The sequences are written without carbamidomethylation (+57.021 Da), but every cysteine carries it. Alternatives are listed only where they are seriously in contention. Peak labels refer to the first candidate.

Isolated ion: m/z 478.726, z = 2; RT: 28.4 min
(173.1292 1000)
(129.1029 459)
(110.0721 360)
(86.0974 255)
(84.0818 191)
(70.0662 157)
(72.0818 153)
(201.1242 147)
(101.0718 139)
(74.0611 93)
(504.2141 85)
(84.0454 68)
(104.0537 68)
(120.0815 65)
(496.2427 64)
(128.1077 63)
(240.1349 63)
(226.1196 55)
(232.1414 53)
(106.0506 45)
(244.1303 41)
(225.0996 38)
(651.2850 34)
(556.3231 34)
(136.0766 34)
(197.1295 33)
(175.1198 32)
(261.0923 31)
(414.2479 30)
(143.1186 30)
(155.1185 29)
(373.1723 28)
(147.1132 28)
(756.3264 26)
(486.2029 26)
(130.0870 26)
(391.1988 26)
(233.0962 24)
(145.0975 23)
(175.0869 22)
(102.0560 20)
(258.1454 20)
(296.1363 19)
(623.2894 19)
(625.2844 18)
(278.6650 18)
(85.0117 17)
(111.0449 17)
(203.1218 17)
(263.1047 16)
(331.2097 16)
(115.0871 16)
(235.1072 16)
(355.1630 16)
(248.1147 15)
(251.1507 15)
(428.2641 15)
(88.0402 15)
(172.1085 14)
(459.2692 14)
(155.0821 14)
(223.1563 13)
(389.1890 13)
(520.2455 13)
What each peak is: 106.0506 -> y1 +S; 496.2427 -> y4 +KDF; 625.2844 -> y5 +E; 756.3264 -> y6 +M; 201.1242 -> b2 +TV; 88.0402 -> y1-H2O; 235.1072 -> y2-H2O; 74.0611 -> a1; 173.1292 -> a2; 355.1630 -> internal EKD-H2O; 373.1723 -> internal EKD; 389.1890 -> internal MEK; 391.1988 -> internal KDF; 504.2141 -> internal MEKD; 520.2455 -> internal EKDF; 72.0818 -> Imm-V; 84.0454 -> Imm-E-H2O; 84.0818 -> Imm-K-NH3; 102.0560 -> Imm-E; 104.0537 -> Imm-M; 120.0815 -> Imm-F
Sequences that fit:
1. TVMEKDFS - strong, 95%
Mods: none | Molecular formula: C41H65N9O15S | Calculated mass: 955.4321 Da | Intensity explained: 48% | Backbone bonds with an ion: 4 of 7 | Measured neutral mass: 955.437 Da

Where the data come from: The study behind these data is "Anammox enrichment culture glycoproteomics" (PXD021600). The study's record names Candidatus Kuenenia stuttgartensis and Candidatus Brocadia sapporoensis. Sample details: material: enrichment culture biomass. Proteins were proteolysed with trypsin. The instrument was Q Exactive, and the fragmentation method was HCD.